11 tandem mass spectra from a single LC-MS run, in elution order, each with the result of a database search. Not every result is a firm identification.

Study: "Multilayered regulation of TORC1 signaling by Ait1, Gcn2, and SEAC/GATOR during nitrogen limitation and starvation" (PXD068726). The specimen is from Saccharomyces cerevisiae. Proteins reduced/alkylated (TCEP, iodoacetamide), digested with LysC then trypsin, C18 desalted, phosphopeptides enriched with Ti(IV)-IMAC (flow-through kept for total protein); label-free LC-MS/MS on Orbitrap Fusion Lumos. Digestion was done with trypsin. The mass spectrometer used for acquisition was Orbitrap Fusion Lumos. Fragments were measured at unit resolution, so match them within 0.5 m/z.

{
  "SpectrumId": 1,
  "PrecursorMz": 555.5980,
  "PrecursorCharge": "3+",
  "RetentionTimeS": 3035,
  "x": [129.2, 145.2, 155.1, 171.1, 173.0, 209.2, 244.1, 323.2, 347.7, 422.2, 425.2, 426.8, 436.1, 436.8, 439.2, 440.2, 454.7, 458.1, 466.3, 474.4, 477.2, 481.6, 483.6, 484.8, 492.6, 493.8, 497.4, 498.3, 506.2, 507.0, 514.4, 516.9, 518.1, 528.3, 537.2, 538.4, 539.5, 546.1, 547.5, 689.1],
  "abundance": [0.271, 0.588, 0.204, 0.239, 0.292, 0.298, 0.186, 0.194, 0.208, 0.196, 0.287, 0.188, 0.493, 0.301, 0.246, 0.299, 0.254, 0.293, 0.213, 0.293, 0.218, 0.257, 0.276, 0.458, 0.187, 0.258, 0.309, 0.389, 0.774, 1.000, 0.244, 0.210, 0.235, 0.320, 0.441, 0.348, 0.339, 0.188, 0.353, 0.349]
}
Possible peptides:
1) TANSVHSNTQSLT[Phospho]PK, probable, 90%
2) TANSVHSNTQS[Phospho]LTPK, outside chance, 5%
Same sequence; the site is what is uncertain.
Protein match: Maintenance of telomere capping protein 4 (MTC4, P38335); Neutral mass: 1663.772 Da; Stretches of unproven order: T1-A2, N3-H6, N8-L12, P14-K15
Peaks accounted for, assuming the first: a_2 (145.2), y_8-H3PO4 2+ (436.1), y_8 2+ (484.8), y_13 3+ (498.3), y_9 2+ (528.3), y_4-H3PO4 (440.2), b_2 (173.0), y_3 (425.2), y_1-H2O (129.2), b_2-H2O (155.1), y_2 (244.1)

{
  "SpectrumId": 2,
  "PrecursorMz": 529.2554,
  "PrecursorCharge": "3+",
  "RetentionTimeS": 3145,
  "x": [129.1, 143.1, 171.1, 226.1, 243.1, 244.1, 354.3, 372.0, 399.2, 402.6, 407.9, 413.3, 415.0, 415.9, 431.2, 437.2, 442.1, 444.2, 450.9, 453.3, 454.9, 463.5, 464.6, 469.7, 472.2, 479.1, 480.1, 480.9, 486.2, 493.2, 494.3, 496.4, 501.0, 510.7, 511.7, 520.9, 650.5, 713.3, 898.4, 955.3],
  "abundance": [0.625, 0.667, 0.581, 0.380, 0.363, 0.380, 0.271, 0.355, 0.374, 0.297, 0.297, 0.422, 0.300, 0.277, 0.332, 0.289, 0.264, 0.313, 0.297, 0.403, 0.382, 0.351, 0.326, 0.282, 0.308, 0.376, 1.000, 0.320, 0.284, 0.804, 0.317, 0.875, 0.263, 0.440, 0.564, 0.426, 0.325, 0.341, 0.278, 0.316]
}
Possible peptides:
1) VAFGGQAGGQSSS[Phospho]PKK, favoured, 70%
2) VAFGGQAGGQSS[Phospho]SPKK, outside chance, 10%
3) VAFGGQAGGQS[Phospho]SSPKK, outside chance, 10%
Same sequence; the site is what is uncertain.
Protein match: Elongin-A (ELA1, P53861); Neutral mass: 1584.744 Da
Peaks accounted for, assuming the first: a_2 (143.1), y_1-H2O (129.1), b_2 (171.1), y_6 (713.3), y_9 (955.3), b_10 2+ (437.2), y_9-NH3 2+ or y_9-H2O 2+ (469.7), y_8 (898.4), y_3-H2O (354.3)

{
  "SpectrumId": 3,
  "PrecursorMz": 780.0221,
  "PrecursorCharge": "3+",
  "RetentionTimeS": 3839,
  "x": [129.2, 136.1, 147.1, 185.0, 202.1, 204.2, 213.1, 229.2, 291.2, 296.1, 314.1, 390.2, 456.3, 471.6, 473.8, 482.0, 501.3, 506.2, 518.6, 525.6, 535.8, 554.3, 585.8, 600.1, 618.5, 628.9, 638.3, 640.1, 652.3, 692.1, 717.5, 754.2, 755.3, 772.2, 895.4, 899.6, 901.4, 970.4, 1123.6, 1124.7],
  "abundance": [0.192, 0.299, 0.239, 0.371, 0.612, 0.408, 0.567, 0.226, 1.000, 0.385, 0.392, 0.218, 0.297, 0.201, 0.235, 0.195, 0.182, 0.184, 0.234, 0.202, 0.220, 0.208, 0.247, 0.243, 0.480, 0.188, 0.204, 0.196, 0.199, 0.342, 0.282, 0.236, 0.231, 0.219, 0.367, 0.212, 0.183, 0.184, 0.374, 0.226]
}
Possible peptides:
1) SNASNNSNPDTINNNYNNVSGK, probable, 90%
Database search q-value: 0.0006; Protein match: Activator of stress genes 1 (ASG1, P40467); Neutral mass: 2337.044 Da; Stretches of unproven order: S1-N2, A3-D10, T11-I12, N15-Y16
Peaks accounted for: y_3 (291.2), b_2 (202.1), y_6 (618.5), y_2 (204.2), y_10 (1123.6), y_8 (895.4), immonium Y (136.1), b_5-H2O (456.3), y_1 (147.1), y_10 iso1 (1124.7), b_8-NH3 (772.2), y_4 (390.2), y_1-H2O (129.2), b_10 2+ (501.3)

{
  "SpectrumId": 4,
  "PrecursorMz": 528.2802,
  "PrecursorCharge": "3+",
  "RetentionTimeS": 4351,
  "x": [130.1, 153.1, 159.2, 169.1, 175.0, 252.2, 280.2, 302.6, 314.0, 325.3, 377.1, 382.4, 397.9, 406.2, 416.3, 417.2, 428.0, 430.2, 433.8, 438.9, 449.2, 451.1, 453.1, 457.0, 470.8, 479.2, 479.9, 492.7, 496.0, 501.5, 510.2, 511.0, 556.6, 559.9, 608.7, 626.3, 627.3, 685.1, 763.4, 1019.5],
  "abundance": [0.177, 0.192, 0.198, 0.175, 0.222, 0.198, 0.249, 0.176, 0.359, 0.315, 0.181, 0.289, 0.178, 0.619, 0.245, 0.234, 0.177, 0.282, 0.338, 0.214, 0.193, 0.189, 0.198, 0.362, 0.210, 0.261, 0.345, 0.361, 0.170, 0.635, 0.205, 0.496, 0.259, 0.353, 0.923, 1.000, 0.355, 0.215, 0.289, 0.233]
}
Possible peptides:
1) VS[Phospho]TPVQQHPLLQR, uncertain, 60%
2) VST[Phospho]PVQQHPLLQR, outside chance, 35%
Same sequence; the site is what is uncertain.
Protein match: Protein SMY2 (SMY2, P32909); Neutral mass: 1581.819 Da
Peaks accounted for, assuming the first: y_5 (626.3), y_10 2+ (608.7), y_10 3+ (406.2), y_5 iso1 (627.3), y_9 2+ (559.9), y_6 (763.4), y_6 2+ (382.4), b_8-H3PO4 2+ (430.2), b_8 2+ or b_9-H3PO4 2+ (479.2), y_3 (416.3), y_8 (1019.5), y_1 (175.0), y_8 2+ (510.2), b_2-H3PO4 (169.1)

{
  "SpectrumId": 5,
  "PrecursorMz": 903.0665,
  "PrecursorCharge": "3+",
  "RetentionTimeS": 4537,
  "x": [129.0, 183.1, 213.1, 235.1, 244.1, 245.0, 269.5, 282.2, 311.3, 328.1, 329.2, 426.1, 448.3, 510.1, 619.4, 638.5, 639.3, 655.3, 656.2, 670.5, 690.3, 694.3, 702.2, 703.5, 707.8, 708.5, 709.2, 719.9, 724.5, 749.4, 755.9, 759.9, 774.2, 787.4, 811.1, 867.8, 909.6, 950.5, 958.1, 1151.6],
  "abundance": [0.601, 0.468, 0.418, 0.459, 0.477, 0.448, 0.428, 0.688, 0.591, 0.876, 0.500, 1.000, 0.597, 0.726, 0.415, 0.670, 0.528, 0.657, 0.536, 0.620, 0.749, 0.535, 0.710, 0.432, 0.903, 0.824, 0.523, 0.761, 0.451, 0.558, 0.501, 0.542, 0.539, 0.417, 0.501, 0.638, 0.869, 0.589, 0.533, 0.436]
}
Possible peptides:
1) QAQDETT[Phospho]PTTVTSSDDNKPTFSEK, outside chance, 20%
2) QAQDETTPTTVTSS[Phospho]DDNKPTFSEK, outside chance, 10%
3) QAQDETTPTTVTS[Phospho]SDDNKPTFSEK, outside chance, 10%
4) QAQDETTPTTVT[Phospho]SSDDNKPTFSEK, outside chance, 5%
Same sequence; the site is what is uncertain.
Neutral mass: 2706.178 Da
Peaks accounted for, assuming the first: b_3 (328.1), y_6 (708.5), y_4 (510.1), y_8 (950.5)

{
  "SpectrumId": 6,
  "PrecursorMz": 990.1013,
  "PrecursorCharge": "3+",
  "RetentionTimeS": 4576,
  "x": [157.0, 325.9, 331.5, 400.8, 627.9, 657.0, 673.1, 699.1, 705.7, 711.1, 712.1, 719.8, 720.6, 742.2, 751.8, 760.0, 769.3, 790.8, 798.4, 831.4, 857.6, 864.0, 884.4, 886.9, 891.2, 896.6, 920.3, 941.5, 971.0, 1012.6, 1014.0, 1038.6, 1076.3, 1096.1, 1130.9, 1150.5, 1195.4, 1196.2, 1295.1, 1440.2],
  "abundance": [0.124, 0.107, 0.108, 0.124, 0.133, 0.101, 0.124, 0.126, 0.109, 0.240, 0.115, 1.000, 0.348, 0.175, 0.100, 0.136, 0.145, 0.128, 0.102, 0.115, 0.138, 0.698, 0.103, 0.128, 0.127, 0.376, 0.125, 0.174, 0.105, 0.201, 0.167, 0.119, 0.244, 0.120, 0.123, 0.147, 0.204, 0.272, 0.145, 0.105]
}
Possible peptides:
1) LAPTNS[Phospho]GGS[Phospho]GGKLDDPSGASSYYASHRR, uncertain, 40%
2) LAPT[Phospho]NSGGS[Phospho]GGKLDDPSGASSYYASHRR, outside chance, 35%
3) LAPT[Phospho]NS[Phospho]GGSGGKLDDPSGASSYYASHRR, outside chance, 10%
Same sequence; the site is what is uncertain.
Protein match: LAS seventeen-binding protein 3 (LSB3, P43603); Neutral mass: 2967.282 Da
Peaks accounted for, assuming the first: y_13 2+ (719.8), y_25-H3PO4 3+ (864.0), y_25 3+ (896.6), y_19 2+ (1012.6), y_25-H3PO4 2+ (1295.1), y_11 2+ (627.9), y_16 2+ (891.2), y_20 2+ (1096.1)

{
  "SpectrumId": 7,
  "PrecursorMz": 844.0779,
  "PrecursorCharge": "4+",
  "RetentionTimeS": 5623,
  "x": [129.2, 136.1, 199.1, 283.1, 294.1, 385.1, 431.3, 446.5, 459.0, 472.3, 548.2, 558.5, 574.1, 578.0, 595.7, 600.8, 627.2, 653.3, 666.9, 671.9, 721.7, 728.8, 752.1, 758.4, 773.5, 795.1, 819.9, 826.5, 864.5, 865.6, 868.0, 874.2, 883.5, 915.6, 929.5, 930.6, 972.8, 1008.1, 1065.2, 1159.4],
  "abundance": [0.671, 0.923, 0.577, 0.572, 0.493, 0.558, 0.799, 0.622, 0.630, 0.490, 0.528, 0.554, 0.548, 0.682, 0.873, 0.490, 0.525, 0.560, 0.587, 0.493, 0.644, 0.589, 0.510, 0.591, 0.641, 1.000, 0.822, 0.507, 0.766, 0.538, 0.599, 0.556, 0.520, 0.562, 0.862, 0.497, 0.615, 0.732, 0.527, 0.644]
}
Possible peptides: not identified
Neutral mass: 3372.282 Da

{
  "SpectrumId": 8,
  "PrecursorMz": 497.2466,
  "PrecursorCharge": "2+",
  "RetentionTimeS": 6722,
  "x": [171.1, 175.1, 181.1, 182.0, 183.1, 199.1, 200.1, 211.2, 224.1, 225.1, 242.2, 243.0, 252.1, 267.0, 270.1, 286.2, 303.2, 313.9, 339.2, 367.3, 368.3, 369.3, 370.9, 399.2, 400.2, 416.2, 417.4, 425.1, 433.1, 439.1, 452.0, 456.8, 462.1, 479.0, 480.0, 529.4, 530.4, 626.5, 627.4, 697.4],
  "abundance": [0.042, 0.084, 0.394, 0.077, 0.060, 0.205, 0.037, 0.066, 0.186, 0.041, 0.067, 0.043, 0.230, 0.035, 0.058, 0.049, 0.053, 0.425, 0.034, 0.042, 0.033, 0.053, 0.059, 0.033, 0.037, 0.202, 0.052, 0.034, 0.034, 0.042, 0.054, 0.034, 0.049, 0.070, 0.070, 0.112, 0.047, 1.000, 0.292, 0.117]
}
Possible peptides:
1) [Acetyl]-S[Phospho]SAPLLQR, uncertain, 55%
2) [Acetyl]-SS[Phospho]APLLQR, uncertain, 40%
Same sequence; the site is what is uncertain.
Protein match: Vacuolar transporter chaperone complex subunit 1 (VTC1, P40046); Neutral mass: 992.479 Da
Peaks accounted for, assuming the first: y_5 (626.5), y_5 2+ (313.9), y_5 iso1 (627.4), b_2-H3PO4 (199.1), y_3 (416.2), y_6 (697.4), y_4 (529.4), y_1 (175.1), b_3-H3PO4 (270.1), y_2 (303.2), y_3 iso1 (417.4), y_2-NH3 (286.2), y_4 iso1 (530.4), b_4-H3PO4 (367.3), y_3-NH3 (399.2)

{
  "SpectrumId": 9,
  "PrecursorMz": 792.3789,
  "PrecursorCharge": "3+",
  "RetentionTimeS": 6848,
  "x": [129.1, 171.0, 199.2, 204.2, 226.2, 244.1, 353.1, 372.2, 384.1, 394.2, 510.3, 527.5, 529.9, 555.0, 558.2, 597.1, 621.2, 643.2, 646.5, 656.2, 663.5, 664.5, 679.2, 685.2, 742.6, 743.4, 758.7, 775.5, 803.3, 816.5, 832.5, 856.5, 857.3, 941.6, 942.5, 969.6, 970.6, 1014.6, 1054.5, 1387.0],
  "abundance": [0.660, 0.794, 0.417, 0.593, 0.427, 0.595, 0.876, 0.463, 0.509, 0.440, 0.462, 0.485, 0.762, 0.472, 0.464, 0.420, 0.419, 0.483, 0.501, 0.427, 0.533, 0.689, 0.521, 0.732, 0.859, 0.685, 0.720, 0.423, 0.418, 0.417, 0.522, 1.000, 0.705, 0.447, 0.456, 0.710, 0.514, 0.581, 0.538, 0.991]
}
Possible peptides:
1) RNQSSLGLIPVAS[Phospho]ATSNTSS[Phospho]PK, outside chance, 20%
2) RNQSSLGLIPVAS[Phospho]ATSNTS[Phospho]SPK, outside chance, 5%
3) RNQSSLGLIPVASATSNTS[Phospho]S[Phospho]PK, outside chance, 5%
Same sequence; the site is what is uncertain.
Neutral mass: 2374.115 Da
Peaks accounted for, assuming the first: b_8 (856.5), b_9 (969.6), b_8 iso1 (857.3), a_1 or y_1-H2O (129.1), y_2 (244.1), b_9 iso1 (970.6), b_7 2+ (372.2), y_2-H2O (226.2), y_8-H3PO4 (803.3)

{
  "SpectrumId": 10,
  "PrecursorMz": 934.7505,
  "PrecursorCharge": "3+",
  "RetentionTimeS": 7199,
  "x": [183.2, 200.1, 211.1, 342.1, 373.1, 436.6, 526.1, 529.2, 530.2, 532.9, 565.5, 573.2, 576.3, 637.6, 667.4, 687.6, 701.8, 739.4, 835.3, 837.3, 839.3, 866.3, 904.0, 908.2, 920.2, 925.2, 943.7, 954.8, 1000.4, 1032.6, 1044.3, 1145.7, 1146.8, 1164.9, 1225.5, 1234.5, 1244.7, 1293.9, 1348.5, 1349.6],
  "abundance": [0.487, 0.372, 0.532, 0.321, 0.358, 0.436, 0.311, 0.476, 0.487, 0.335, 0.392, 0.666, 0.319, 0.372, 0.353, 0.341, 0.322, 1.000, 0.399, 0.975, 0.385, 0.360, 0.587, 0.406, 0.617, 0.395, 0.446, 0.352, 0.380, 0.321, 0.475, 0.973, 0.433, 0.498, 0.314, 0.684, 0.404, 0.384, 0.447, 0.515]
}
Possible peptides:
1) RNDGNTSASDTDNIPLLT[Phospho]PINS[Phospho]GNR, probable, 85%
Protein match: GLC7-interacting protein 3 (GIP3, Q03016); Neutral mass: 2801.230 Da; Stretches of unproven order: R1-S7, A8-D12, I14-P15, L16-T18, P19-N21, S22-R25
Peaks accounted for: y_7-H3PO4 (739.4), y_7 (837.3), b_21 2+ (1145.7), b_12 (1234.5), b_13 (1348.5), y_10 (1244.7), b_7 2+ (373.1)

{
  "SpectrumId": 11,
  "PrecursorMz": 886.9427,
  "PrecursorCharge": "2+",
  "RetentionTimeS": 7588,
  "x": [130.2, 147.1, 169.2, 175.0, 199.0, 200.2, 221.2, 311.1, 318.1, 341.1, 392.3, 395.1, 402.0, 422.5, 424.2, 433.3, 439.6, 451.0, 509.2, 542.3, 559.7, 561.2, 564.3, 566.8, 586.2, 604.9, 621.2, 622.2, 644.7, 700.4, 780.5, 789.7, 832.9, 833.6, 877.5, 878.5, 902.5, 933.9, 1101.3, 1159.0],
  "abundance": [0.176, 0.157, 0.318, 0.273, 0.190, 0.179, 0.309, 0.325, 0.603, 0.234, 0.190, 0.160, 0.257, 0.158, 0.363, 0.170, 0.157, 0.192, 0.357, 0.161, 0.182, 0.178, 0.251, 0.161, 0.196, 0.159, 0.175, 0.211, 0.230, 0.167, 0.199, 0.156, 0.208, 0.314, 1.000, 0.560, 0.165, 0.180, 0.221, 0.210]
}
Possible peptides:
1) FTPVNITS[Phospho]PNLSFQK, probable, 95%
2) FTPVNIT[Phospho]SPNLSFQK, outside chance, 5%
Same sequence; the site is what is uncertain.
Protein match: Inositol hexakisphosphate and diphosphoinositol-pentakisphosphate kinase (VIP1, Q06685); Neutral mass: 1771.871 Da; Stretches of unproven order: F1-I6, T7-S8, P9-N10, S12-Q14
Peaks accounted for, assuming the first: prec-H2O 2+ (877.5), a_3 (318.1), y_4 (509.2), y_7 (833.6), a_2 (221.2), y_9 (1101.3), y_5 (622.2), y_8-H3PO4 (902.5), b_5-NH3 or y_9-H2O 2+ (542.3), y_1 (147.1)